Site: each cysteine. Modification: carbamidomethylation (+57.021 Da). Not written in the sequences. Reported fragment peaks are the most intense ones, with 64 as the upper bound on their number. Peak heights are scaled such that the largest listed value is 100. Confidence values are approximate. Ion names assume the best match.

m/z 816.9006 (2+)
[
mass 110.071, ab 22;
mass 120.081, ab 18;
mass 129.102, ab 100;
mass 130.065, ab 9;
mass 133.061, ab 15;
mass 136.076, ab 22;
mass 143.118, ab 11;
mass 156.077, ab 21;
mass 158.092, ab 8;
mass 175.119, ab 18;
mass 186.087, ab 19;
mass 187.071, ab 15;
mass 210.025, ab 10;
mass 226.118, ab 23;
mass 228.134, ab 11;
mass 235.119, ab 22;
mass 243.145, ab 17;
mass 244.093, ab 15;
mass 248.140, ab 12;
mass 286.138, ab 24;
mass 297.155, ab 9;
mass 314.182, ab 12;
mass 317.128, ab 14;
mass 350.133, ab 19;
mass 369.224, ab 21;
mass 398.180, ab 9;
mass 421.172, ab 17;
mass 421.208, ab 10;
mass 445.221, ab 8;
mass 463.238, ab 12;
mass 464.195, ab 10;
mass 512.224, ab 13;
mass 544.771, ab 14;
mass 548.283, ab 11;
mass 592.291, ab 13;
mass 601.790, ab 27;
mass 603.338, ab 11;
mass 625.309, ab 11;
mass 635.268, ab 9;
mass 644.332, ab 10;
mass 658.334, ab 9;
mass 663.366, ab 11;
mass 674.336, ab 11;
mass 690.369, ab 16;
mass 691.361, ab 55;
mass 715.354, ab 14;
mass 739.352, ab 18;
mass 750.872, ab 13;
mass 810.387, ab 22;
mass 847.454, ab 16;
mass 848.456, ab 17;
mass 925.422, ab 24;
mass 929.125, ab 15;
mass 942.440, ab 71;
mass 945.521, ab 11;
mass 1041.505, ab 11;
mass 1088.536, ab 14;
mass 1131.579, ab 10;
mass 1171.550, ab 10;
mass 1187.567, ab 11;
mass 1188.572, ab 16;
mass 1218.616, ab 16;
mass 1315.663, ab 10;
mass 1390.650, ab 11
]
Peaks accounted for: 133.061 [y1] | 942.440 [y8] | 1041.505 [y9] | 1188.572 [y10] | 1390.650 [y12] | 243.145 [b2] | 314.182 [b3] | 445.221 [b4] | 592.291 [b5] | 691.361 [b6] | 463.238 [b8++] | 1088.536 [b9] | 544.771 [b9++] | 601.790 [b10++] | 1315.663 [b11] | 658.334 [b11++] | 715.354 [b12++] | 750.872 [b13++] | 186.087 [y2-H2O] | 187.071 [y2-NH3] | 925.422 [y8-NH3] | 1171.550 [y10-NH3] | 226.118 [b2-NH3] | 297.155 [b3-NH3] | 674.336 [b6-NH3] | 663.366 [a6] | 228.134 [int. NL] | 235.119 [int. PH] | 317.128 [int. NAM] | 398.180 [int. PHY] | 464.195 [int. NAMF] | 512.224 [int. PHYN] | 625.309 [int. PHYNL] | 739.352 [int. PHYNLN] | 110.071 [imm(H)] | 120.081 [imm(F)] | 136.076 [imm(Y)]
Best hit: KNAMFVPHYNLNAN
P(correct): 99%
Elemental formula: C73H109N21O20S
Calculated monoisotopic mass: 1631.7878 Da
Error: -0.7 ppm
Intensity explained: 57%
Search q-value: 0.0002
Precursor neutral mass: 1631.787 Da
Residues whose order the peaks leave open: K1-N2, P7-H8

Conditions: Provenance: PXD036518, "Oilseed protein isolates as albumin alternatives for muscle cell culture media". Recorded for this sample: organism: Glycine max; material: soybean protein isolate; extract: alkaline extraction, acid precipitation, soluble at pH 7.2, ultrafiltration 3 kDa. Proteins were proteolysed with trypsin. How were the spectra acquired? On Orbitrap Exploris 480, using HCD.